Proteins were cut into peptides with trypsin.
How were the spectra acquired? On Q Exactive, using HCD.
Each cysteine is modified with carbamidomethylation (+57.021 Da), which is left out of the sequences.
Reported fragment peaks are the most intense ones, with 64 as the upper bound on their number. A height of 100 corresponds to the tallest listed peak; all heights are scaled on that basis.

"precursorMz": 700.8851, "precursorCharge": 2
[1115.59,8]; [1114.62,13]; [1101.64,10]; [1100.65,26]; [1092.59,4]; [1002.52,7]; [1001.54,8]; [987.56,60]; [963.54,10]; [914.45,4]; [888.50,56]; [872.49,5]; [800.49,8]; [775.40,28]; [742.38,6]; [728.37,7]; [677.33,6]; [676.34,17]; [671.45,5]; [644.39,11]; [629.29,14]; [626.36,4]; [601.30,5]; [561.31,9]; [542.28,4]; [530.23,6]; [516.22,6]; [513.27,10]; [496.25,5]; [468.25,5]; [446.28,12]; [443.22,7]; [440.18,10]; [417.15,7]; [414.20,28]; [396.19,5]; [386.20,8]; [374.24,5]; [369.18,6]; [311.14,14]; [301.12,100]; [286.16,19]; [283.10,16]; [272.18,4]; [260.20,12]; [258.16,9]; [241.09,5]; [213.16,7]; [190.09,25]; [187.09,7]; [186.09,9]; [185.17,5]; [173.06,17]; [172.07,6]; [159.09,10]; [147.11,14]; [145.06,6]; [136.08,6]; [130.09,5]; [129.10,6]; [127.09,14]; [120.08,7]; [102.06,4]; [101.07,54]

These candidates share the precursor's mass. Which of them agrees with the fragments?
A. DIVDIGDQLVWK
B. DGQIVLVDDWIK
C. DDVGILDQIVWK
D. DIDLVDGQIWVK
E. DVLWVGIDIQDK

Answer: B

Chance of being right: 99%
What each peak is: imm Q 101.07, y1-H2O 129.10, y1-NH3 130.09, a2 145.06, y1 147.11, imm W 159.09, b2 173.06, internal IV-CO 185.17, internal GQ 186.09, internal IV 213.16, y2 260.20, b3-H2O 283.10, b3 301.12, b4-H2O 396.19, b4 414.20, internal DDW 417.15, internal LVDD 443.22, y3 446.28, b5-NH3 496.25, b5 513.27, internal VDDW 516.22, internal DDWI 530.23, y4 561.31, b6 626.36, y5 676.34, y6 775.40, y7 888.50, y8 987.56, y9 1100.65